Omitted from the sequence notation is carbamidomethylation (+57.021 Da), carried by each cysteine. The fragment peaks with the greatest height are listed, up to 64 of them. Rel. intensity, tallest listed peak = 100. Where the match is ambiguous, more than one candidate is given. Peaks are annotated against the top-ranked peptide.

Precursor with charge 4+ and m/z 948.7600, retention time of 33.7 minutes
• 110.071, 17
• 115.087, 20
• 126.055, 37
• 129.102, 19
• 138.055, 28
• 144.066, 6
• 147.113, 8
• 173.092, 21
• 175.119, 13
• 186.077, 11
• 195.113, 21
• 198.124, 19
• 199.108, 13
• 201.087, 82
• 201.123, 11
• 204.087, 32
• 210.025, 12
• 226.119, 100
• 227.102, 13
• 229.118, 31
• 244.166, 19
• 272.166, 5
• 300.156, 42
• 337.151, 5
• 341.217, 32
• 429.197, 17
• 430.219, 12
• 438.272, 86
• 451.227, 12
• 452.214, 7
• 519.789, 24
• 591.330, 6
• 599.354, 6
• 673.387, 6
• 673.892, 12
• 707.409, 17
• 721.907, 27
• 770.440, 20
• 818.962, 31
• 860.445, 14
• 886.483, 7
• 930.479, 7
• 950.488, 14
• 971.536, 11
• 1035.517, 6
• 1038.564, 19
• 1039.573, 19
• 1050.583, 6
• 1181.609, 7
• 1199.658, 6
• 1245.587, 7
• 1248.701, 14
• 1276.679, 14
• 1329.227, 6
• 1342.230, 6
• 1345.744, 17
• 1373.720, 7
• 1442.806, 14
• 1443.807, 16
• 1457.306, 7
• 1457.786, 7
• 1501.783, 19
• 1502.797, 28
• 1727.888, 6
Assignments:
ion	m/z
imm H	110.071
y1-H2O+	129.102
y1+	147.113
a2+	173.092
PP internal	195.113
PQ-CO internal	198.124
PT internal	199.108
b2+	201.087
EV-CO internal	201.123
PQ internal	226.119
EP internal	227.102
EV internal	229.118
y2+	244.166
b3+	300.156
y3+	341.217
b4+	429.197
y4+	438.272
PQPQ internal	451.227
EPQP internal	452.214
y10++	519.789
PPPPPL internal	599.354
y13++	673.387
y13++ iso1	673.892
y7+	707.409
y14++	721.907
y15++	770.440
y16++	818.962
y27+++	971.536
y10+	1038.564
y10+ iso1	1039.573
y12+	1248.701
y13+	1345.744
y14+	1442.806
y14+ iso1	1443.807
Candidates: {"AEVEPQPQPEPTPVREEIKPPPPPLPPHPATPPPK isolated at M+1": 0.85}
Mods: none | Theoretical neutral mass: 3790.0094 Da | Matched intensity: 70% | Bond coverage: 15 of 34 | Source protein: Glyceraldehyde-3-phosphate dehydrogenase, testis-specific (GAPDHS, O14556) | Protein's organism: Homo sapiens | Precursor neutral mass: 3791.011 Da (M+1 peak) | Residues whose order the peaks leave open: A1-E2, P5-Q8, P9-K19, P24-L25, P26-H28, P29-T31

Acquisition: This one is from Homo sapiens. Conditions of this sample: material: ejaculated spermatozoa. Peptides were produced with trypsin as the protease. Spectra were acquired by HCD fragmentation.